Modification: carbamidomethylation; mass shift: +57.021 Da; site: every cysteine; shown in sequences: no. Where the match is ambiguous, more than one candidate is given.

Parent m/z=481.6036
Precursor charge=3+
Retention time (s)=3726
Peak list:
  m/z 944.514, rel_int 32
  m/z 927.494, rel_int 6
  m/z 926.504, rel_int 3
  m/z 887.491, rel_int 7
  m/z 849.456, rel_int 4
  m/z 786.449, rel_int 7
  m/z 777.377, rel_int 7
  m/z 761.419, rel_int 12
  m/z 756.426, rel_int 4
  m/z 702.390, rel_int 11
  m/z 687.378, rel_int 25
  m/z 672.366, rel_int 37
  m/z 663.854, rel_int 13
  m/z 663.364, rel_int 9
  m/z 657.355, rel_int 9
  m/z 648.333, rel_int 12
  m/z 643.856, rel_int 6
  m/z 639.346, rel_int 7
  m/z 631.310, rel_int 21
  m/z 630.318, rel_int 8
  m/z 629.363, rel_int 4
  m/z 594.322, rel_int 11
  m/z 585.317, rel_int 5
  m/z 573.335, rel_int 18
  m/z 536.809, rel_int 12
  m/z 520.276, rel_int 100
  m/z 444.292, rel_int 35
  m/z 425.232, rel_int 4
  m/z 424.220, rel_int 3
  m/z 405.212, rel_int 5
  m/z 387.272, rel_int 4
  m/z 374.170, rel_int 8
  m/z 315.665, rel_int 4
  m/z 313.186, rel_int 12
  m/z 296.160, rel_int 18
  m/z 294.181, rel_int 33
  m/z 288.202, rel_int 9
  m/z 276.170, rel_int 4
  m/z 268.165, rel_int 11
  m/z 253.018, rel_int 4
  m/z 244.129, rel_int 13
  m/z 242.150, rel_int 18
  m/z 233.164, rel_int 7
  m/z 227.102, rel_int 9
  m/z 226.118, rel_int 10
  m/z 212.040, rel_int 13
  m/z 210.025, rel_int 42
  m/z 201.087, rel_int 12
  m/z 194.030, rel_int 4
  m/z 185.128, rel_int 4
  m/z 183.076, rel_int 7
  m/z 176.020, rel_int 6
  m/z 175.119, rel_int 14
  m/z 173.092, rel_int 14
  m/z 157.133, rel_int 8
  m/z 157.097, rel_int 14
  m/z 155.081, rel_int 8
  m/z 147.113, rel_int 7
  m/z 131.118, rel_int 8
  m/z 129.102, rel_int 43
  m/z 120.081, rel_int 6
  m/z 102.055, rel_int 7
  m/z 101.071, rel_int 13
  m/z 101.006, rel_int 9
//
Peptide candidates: {"VGVDKGTVNEGVLR": "99%"}
Mods: none
Elemental formula: C61H107N19O21
Calculated monoisotopic mass: 1441.7889 Da
Mass error: +0.1 ppm
From protein: Probable binding protein component of ABC transporter (PA2204, Q9I1R3)
Protein's organism: Pseudomonas aeruginosa
Precursor neutral mass: 1441.789 Da
Residues the ladder does not order: none
Marked peaks: E immonium 102.055; a(2)+ 129.102; b(2)+ 157.097; y(1)+ 175.119; y(2)+ 288.202; y(3)+ 387.272; y(4)+ 444.292; y(10)++ 536.809; y(5)+ 573.335; y(11)-H2O++ 585.317; y(11)++ 594.322; a(7)+ 629.363; b(7)-H2O+ 639.346; y(12)++ 643.856; b(7)+ 657.355; y(13)-H2O++ 663.364; y(13)-NH3++ 663.854; y(13)++ 672.366; y(6)+ 687.378; b(8)+ 756.426; y(7)+ 786.449; y(8)+ 887.491; y(9)-H2O+ 926.504; y(9)-NH3+ 927.494; y(9)+ 944.514

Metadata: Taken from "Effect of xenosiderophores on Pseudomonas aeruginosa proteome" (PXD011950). Taxonomy: Pseudomonas aeruginosa PAO1. Proteins were digested with trypsin. Analysis was carried out on Q Exactive.